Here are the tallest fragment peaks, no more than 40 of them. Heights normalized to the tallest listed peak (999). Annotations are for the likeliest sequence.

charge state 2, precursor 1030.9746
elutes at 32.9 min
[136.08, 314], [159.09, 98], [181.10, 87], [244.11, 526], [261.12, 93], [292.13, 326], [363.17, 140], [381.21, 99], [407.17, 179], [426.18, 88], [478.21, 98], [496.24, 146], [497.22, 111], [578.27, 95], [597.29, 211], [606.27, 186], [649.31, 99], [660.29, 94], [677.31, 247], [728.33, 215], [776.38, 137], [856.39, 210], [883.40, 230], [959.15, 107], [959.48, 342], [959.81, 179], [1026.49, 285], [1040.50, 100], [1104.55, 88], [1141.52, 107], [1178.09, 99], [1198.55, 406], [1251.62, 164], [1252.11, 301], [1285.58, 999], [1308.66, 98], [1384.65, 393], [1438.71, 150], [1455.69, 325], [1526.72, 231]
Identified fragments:
381.21,y3 +AYK
496.24,y4 +D
597.29,y5 +T
728.33,y6 +M
856.39,y7 +Q
1026.49,y9 +GI
1141.52,y10 +D
1198.55,y11 +G
1285.58,y12 +S
1384.65,y13 +V
1455.69,y14 +A
1526.72,y15 +A
244.11,b2 +GW
407.17,b3 +Y
606.27,b5 +QA
677.31,b6 +A
776.38,b7 +V
578.27,a5
649.31,a6
292.13,int YQ
363.17,int YQA
478.21,int WYQ
136.08,imm(Y)
159.09,imm(W)
Candidate: GWYQAAVSGDGIQMTDAYK
Probability correct: 99%
Mods: none | Calculated mass: 2059.9309 Da | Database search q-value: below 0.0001

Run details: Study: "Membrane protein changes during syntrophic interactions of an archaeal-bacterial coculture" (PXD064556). The study covers Nitratidesulfovibrio vulgaris str. Hildenborough and Methanococcus maripaludis S2. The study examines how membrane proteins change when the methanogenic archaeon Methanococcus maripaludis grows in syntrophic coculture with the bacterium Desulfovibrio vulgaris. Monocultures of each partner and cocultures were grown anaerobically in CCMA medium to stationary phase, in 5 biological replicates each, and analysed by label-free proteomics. Digest: trypsin. Instrument: Orbitrap Exploris 480 (fragmentation by HCD).